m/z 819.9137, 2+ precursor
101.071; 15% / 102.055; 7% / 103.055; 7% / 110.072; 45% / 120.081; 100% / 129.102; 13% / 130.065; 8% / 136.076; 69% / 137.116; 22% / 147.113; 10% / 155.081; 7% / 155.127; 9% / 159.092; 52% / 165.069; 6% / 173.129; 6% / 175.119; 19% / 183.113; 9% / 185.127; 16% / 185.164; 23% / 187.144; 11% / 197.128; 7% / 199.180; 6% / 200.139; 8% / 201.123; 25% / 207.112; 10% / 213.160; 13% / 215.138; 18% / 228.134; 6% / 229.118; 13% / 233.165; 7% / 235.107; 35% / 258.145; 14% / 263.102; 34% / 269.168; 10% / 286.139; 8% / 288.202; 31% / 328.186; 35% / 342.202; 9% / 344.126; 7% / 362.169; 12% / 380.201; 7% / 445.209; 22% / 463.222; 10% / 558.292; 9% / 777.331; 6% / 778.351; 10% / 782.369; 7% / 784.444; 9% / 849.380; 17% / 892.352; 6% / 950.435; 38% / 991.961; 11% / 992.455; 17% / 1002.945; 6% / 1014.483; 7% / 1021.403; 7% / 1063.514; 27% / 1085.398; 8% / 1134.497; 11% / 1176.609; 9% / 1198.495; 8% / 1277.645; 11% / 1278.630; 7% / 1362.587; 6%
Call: DFVTLLTANTC(cam)DIR
Conf.: high
Theoretical neutral mass: 1637.8083 Da
Error: +2.8 ppm
Intensity explained: 37%
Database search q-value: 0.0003
Protein: ATPase family AAA domain-containing protein 5 (ATAD5, Q96QE3)
Protein positions: 1381-1394
Species: Homo sapiens
Measured neutral mass: 1637.813 Da
Residues the ladder does not order: D1-F2, N9-D12
Peak labels: imm(F) at 120.08 | y8 at 950.44 | a2 at 235.11 | b2 at 263.10 | y2 at 288.20 | y9 at 1063.51 | b4-H2O at 445.21 | y1 at 175.12 | y7 at 849.38 | b3 at 362.17 | y11 at 1277.65 | b4 at 463.22 | y6 at 778.35 | y10 at 1176.61 | b5-H2O at 558.29

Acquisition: Biological source: Homo sapiens. Cleaved with trypsin. These are HCD spectra acquired on Q Exactive.